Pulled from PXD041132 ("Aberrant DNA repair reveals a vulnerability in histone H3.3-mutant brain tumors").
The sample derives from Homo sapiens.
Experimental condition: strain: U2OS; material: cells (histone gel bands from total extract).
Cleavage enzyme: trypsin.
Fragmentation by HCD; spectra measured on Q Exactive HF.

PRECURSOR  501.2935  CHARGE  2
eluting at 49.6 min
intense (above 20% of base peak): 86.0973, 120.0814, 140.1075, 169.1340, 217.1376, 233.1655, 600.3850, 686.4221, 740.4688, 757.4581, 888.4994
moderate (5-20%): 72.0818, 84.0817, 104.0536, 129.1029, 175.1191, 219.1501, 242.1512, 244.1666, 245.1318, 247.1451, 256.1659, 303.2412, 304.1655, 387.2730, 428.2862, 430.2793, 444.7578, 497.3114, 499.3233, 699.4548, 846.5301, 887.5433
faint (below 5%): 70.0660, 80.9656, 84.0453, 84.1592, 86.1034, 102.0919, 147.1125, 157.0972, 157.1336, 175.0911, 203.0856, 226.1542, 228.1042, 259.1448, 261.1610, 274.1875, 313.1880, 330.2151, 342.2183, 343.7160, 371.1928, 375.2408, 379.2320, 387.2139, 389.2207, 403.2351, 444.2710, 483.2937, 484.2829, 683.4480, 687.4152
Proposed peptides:
* IMAK[Propionyl]DLVR, 90%
Mass error: -1.5 ppm
Explained intensity: 47%
Cleavages seen: 6 of 7
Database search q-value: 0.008
Protein: Charged multivesicular body protein 2a (CHMP2A, O43633)
Taxon: Homo sapiens
Measured neutral mass: 1000.572 Da
Annotation: 72.08 -> imm. V, 86.10 -> imm. L/I, 104.05 -> imm. M, 175.09 -> internal MA-CO, 175.12 -> y1, 203.09 -> internal MA, 217.14 -> a2, 245.13 -> b2, 256.17 -> internal AK[Propionyl], 274.19 -> y2, 343.72 -> y5^2, 371.19 -> internal AK[Propionyl]D, 379.23 -> y6^2, 387.27 -> y3, 444.76 -> y7^2, 484.28 -> y4-H2O, 686.42 -> y5, 757.46 -> y6, 888.50 -> y7